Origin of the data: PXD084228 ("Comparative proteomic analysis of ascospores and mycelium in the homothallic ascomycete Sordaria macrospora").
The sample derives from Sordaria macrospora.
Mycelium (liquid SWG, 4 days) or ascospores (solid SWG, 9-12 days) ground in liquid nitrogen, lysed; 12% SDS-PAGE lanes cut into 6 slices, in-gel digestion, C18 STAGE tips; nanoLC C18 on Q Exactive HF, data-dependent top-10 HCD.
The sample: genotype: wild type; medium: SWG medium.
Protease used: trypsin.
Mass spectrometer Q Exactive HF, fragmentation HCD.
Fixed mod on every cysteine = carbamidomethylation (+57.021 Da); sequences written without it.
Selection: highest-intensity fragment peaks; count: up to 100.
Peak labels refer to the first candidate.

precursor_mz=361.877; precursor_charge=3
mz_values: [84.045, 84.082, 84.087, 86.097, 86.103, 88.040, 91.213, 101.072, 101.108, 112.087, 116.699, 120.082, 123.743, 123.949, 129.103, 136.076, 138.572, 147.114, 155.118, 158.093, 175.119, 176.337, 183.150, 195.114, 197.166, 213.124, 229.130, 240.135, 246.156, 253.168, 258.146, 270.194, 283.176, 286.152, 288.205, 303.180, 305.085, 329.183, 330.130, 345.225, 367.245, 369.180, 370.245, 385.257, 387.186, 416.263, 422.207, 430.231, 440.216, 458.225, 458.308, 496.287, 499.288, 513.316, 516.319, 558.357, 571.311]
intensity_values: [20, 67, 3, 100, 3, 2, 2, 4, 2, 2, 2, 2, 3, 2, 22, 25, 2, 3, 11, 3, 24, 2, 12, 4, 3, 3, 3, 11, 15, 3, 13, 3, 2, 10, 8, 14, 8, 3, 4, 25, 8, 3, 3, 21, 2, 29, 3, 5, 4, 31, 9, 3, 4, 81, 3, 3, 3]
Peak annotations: imm E-H2O 84.045, imm K-NH3 84.082, imm L/I 86.097, imm Q 101.072, a1 101.108, imm R-NH3 112.087, b2-H2O 240.135, b2 258.146, internal IR 270.194, y2-NH3 286.152, y2 303.180, internal EEA 330.130, internal PIR 367.245, b3-H2O 369.180, b3 387.186, y3 416.263, a4 430.231, b4-H2O 440.216, b4 458.225, y4-NH3 496.287, y4 513.316, b5 571.311
Top candidate: KEEALPIRQ
Est. probability: 99%
Molecular formula: C47H82N14O15
Theoretical neutral mass: 1082.6084 Da
Cleavages seen: 6 of 8
Source protein: serine--tRNA ligase (SMACR_07013, A0A8S8ZA81)
Position in protein: 469-477
Taxon: Sordaria macrospora
Neutral mass: 1082.609 Da